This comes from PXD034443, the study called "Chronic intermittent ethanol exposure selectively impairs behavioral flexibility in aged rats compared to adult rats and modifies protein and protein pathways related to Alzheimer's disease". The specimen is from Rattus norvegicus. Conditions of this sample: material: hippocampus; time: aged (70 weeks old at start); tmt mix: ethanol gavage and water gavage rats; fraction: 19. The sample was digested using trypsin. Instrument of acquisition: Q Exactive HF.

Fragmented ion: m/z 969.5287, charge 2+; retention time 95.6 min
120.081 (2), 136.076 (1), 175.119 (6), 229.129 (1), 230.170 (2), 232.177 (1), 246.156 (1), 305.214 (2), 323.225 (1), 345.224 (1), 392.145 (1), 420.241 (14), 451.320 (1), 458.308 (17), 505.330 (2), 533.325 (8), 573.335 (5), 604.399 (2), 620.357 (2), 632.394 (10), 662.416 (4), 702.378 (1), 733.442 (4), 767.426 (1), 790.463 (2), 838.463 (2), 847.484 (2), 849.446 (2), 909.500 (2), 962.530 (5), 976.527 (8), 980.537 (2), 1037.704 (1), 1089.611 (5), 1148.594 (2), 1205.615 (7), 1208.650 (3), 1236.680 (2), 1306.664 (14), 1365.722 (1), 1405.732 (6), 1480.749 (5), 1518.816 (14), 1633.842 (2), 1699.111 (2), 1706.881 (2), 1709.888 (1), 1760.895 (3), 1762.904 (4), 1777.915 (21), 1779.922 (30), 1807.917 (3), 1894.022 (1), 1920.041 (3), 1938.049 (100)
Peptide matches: {"(+304.21)-DLVTGGELFEDIVAR": 0.99}
PTMs: a TMTpro tag on the N-terminus | Molecular formula: C80[13C]7H141N19[15N]2O28 | Matched intensity: 72% | Bonds covered: 14 of 14
Peak labels:
120.081  immonium F
175.119  y1
229.129  y2-17
246.156  y2
305.214  tag ion
345.224  y3
392.145  internal FED
420.241  b1
458.308  y4
505.330  a2
533.325  b2
573.335  y5
604.399  a3
632.394  b3
702.378  y6
733.442  b4
790.463  b5
847.484  b6
849.446  y7
962.530  y8
976.527  b7
1089.611  b8
1148.594  y10
1205.615  y11
1236.680  b9
1306.664  y12
1365.722  b10
1405.732  y13
1480.749  b11
1518.816  y14
1938.049  precursor